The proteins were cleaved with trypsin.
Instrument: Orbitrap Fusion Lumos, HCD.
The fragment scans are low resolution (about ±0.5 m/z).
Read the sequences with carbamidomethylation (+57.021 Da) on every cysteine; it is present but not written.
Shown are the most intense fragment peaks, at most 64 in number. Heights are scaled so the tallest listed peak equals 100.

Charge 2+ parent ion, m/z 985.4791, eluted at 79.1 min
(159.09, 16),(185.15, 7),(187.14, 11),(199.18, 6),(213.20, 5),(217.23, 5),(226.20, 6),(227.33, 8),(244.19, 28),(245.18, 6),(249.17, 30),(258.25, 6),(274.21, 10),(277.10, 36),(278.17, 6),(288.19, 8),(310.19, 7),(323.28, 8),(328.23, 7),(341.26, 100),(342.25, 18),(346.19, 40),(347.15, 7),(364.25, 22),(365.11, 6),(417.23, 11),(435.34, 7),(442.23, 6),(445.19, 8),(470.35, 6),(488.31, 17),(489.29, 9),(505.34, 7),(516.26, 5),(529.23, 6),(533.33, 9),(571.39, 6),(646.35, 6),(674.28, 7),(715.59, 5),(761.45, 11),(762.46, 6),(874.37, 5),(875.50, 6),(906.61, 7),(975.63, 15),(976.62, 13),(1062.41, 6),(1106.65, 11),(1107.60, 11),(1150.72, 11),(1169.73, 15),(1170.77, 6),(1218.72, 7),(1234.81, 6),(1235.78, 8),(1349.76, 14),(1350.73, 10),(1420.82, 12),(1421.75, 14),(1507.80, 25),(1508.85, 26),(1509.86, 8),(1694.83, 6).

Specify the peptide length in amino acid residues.
The peptide is 17 residues long.

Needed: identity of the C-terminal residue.
Lysine, written K.

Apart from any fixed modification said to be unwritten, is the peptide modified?
None to report.

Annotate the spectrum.
159.09 immonium W, 226.20 y2-H2O, 227.33 y2-NH3, 244.19 y2, 249.17 a2, 277.10 b2, 323.28 y3-H2O, 341.26 y3, 346.19 b3-H2O, 364.25 b3, 365.11 b3 M+1, 435.34 a4, 445.19 b4-H2O, 470.35 y4-H2O, 488.31 y4, 533.33 b5-NH3, 761.45 y6, 762.46 y6 M+1, 975.63 y8, 1106.65 y9, 1234.81 y10, 1349.76 y11, 1350.73 y11 M+1, 1420.82 y12, 1507.80 y13, 1508.85 y13 M+1

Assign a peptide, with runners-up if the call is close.
FESVSADQMTLSWFPPK (0.90)